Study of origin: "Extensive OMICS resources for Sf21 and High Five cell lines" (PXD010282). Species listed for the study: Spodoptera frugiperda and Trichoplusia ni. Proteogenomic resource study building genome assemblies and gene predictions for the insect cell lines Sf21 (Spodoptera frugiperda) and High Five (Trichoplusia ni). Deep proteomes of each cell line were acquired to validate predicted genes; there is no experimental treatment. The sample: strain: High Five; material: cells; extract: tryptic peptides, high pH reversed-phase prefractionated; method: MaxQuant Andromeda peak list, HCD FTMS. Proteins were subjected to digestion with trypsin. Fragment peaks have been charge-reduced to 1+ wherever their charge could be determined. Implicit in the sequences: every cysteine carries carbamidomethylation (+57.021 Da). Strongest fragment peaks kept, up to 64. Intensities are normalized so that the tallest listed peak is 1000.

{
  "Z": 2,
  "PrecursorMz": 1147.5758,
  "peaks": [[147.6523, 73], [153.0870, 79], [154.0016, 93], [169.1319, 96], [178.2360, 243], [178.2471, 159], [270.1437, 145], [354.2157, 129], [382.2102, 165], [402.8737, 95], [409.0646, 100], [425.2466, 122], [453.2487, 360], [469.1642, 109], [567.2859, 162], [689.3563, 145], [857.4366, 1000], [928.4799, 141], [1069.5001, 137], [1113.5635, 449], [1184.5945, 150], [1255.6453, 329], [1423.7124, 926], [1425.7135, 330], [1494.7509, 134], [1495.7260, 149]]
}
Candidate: LSSMPVGGAAPAAAGGAAPAAAAAEEK, 0.90
Formula: C97H160N28O34S
Calculated monoisotopic mass: 2293.1372 Da
Error: -0.1 ppm
Backbone bonds with an ion: 8 of 26
Protein match: Large ribosomal subunit protein P2 (LOC113502816, A0A7E5WJL7)
Location: 62-88
Protein's organism: Trichoplusia ni
Order not shown by the fragments: L1-A9, P11-A12, G15-A17, P19-A20, A21-K27
Ion assignments: 689.36 = y7; 857.44 = y9 +PA; 928.48 = y10 +A; 1113.56 = y13 +GGA; 1184.59 = y14 +A; 1255.65 = y15 +A; 1423.71 = y17 +PA; 1494.75 = y18 +A; 270.14 = b3-H2O; 382.21 = internal PVGGA; 453.25 = internal PVGGAA